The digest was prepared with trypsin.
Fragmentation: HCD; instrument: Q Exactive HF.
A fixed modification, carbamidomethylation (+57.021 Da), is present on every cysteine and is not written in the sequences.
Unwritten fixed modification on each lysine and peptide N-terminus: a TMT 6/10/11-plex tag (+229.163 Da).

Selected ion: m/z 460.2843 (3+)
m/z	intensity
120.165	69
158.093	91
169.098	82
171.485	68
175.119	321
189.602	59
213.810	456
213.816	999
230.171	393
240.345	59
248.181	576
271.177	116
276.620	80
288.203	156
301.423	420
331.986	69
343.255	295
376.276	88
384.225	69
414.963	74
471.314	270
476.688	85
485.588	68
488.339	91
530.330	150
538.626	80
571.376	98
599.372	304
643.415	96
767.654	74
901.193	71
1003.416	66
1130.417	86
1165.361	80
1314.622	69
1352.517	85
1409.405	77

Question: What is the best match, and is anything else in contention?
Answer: LQQHLLEIR - 99%

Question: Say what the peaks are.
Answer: 175.119 [y1 +R], 288.203 [y2 +I], 530.330 [y4 +LE], 643.415 [y5 +L], 343.255 [b1 +L], 471.314 [b2 +Q], 599.372 [b3 +Q], 158.093 [y1-NH3], 271.177 [y2-NH3], 571.376 [a3], 230.171 [whole tag]

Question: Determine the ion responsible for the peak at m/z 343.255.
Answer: The ion at m/z 343.255 is b1, corresponding to the first residue (L), charge 1+.

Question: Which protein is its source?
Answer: Coiled-coil domain-containing protein 85C (Ccdc85c, E9Q6B2), residues 64 to 72.

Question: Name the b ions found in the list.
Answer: b1, b2 and b3.

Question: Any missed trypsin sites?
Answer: None present.